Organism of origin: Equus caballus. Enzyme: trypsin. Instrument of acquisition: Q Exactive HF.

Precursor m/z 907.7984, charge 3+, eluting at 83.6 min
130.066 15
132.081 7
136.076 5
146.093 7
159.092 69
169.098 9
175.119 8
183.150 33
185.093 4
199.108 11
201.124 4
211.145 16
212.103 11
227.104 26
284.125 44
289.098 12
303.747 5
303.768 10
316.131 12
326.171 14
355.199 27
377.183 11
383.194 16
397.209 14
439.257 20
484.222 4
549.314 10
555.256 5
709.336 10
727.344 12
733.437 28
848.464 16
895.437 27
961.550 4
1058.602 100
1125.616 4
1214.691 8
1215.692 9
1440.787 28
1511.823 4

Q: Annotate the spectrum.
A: 175.119 (y1), 549.314 (y5), 733.437 (y7), 848.464 (y8), 961.550 (y9), 1058.602 (y10), 1214.691 (y12), 1440.787 (y14), 1511.823 (y15), 289.098 (b2), 727.344 (b6), 895.437 (b8), 709.336 (b6-H2O), 169.098 (int PA), 183.150 (int PI-CO), 199.108 (int PE-CO), 211.145 (int PI), 227.104 (int PE), 284.125 (int DPA), 316.131 (int WE), 326.171 (int IDP), 383.194 (int PEGV), 397.209 (int IDPA), 439.257 (int PIID), 484.222 (int PAWE), 555.256 (int PAWEA), 159.092 (Imm-W), 1215.692 (y12+i)

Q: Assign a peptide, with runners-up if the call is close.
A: QC[Carbamidomethyl]PIIDPAWEAPEGVPIDAIIFGGR
ID confidence: 99%
Competing matches: -